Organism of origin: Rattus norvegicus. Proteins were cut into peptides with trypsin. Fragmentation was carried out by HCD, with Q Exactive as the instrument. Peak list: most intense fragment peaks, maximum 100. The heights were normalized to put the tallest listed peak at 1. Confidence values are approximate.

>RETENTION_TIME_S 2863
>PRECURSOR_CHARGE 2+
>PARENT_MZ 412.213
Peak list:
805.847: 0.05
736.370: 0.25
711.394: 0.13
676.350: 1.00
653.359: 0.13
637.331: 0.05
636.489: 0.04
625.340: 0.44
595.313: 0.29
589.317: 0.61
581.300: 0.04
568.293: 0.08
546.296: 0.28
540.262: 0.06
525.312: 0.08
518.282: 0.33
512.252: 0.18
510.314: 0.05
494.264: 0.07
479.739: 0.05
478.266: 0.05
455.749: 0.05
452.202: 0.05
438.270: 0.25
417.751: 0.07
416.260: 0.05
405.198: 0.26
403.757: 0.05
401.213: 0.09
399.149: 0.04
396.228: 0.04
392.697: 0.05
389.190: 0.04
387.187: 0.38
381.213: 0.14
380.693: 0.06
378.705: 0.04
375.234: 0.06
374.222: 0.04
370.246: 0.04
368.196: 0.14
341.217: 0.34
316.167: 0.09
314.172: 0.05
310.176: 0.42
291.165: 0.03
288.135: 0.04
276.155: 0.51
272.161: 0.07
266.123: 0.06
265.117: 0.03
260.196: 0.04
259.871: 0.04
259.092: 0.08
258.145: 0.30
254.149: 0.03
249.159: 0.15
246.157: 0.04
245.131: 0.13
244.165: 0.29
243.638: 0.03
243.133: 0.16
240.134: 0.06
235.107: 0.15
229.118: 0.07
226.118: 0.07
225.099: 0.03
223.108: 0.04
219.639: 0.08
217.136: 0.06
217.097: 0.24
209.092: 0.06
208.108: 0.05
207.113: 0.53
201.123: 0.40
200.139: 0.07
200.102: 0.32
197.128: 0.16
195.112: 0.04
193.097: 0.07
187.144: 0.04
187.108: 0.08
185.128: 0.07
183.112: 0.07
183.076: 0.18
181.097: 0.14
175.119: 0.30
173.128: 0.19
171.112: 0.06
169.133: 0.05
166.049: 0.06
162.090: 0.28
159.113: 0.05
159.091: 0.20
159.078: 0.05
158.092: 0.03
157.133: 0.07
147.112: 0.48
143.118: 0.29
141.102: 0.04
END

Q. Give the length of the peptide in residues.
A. 7 residues.

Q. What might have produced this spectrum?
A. FSALEEK (confidence 0.99)

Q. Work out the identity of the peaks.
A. y_1 = 147.112, y_2 = 276.155, y_3 = 405.198, y_4 = 518.282, y_5 = 589.317, y_6 = 676.350, b_2 = 235.107, y_2-18 = 258.145, y_3-18 = 387.187, b_2-18 = 217.097, b_3-18 = 288.135, a_2 = 207.113, internal-SAL-18 = 254.149, internal-SAL = 272.161, internal-ALE = 314.172

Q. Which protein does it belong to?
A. Myomegalin (Pde4dip, Q9WUJ3), residues 496 to 502 (shared; other genes: 1).

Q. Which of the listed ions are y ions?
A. y1, y2, y3, y4, y5 and y6.